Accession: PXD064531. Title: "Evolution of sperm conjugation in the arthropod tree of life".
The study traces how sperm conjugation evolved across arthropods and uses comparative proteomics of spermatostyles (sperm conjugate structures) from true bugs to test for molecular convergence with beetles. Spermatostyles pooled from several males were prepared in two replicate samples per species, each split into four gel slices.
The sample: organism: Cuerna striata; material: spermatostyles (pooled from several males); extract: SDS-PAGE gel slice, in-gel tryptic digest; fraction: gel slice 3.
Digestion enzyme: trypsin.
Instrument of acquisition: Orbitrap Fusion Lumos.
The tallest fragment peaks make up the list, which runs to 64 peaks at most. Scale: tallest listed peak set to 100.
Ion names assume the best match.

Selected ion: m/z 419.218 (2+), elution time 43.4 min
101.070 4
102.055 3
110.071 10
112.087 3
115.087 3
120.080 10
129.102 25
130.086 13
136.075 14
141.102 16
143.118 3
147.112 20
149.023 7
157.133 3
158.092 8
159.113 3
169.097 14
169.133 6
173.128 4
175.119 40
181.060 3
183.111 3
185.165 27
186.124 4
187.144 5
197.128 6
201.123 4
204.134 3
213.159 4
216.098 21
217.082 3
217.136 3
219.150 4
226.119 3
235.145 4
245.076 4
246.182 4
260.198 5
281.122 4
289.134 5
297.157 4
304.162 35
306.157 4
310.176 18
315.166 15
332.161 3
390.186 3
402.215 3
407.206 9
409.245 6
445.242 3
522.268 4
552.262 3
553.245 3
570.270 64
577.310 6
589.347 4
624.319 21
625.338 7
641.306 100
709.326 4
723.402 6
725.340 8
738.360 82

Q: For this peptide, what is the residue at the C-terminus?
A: Arginine, R.

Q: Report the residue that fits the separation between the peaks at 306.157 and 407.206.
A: Delta = 101.049; match: threonine (T) (residue mass 101.048).

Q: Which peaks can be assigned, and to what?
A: y1 +R = 175.119, y2 +M = 306.157, y3 +T = 407.206, y4 +Y = 570.270, y5 +A = 641.306, y6 +P = 738.360, b2 +VP = 197.128, y1-17 = 158.092, y2-17 = 289.134, y4-18 = 552.262, y4-17 = 553.245, a2 = 169.133, int PA-28 = 141.102, int PA = 169.097, int PAY = 332.161, immonium R-17 = 112.087, immonium Y = 136.075

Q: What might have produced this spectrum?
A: VPAYTMR - very high, 99%